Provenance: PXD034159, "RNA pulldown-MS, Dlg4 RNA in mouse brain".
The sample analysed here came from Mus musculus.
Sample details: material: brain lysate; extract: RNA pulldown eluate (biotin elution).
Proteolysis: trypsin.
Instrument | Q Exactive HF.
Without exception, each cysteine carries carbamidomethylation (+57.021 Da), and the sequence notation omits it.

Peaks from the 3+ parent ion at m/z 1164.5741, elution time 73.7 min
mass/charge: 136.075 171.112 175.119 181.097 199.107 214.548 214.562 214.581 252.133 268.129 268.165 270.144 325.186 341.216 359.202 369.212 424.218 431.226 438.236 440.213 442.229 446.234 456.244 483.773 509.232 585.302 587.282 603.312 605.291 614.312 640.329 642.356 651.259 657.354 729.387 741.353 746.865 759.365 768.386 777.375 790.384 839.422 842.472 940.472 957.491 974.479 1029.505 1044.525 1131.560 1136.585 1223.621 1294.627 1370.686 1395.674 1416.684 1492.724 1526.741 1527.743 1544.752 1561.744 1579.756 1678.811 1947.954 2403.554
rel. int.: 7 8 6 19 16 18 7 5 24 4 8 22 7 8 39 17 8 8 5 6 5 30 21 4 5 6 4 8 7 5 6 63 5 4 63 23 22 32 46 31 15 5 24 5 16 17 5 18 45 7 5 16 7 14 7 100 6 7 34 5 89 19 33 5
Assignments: y1 +R = 175.119, y3 +PS = 359.202, y4 +S = 446.234, y6 +PV = 642.356, y7 +S = 729.387, y8 +I = 842.472, y9 +D = 957.491, y10 +S = 1044.525, y11 +S = 1131.560, y12 +Y = 1294.627, y13 +T = 1395.674, y14 +P = 1492.724, y14²⁺ = 746.865, y15 +S = 1579.756, y15²⁺ = 790.384, y16 +V = 1678.811, y19 +PTA = 1947.954, y19²⁺ = 974.479, b5 = 442.229, b6 +Y = 605.291, b8 +TA = 777.375, b14 = 1416.684, b15 +Q = 1544.752, y9-NH3 = 940.472, y15-H2O = 1561.744, y20-H2O²⁺ = 1029.505, b5-H2O = 424.218, b6-H2O = 587.282, b8-H2O = 759.365, b15-H2O = 1526.741, internal GL = 171.112, internal PT-H2O = 181.097, internal PT = 199.107, internal TAP-H2O = 252.133, internal PGL = 268.165, internal TAP = 270.144, internal PVQ = 325.186, internal TAPV = 369.212, internal PGLY = 431.226, internal PVQD = 440.213, internal PTAVS = 456.244, internal PGLYTA = 603.312, internal PVQDSL = 640.329, internal PTYSSD = 651.259, Y immonium = 136.075, b15-H2O 13C = 1527.743
Call: SSPGLYTAPVQDSLQPTAVSPTYSSDISPVSPSR
Estimated probability: 99%
Chemical formula: C152H239N39O55
Calculated mass: 3490.7104 Da
Error: -2.8 ppm
Protein match: Synaptopodin (Synpo, Q8CC35)
Protein positions: 863-896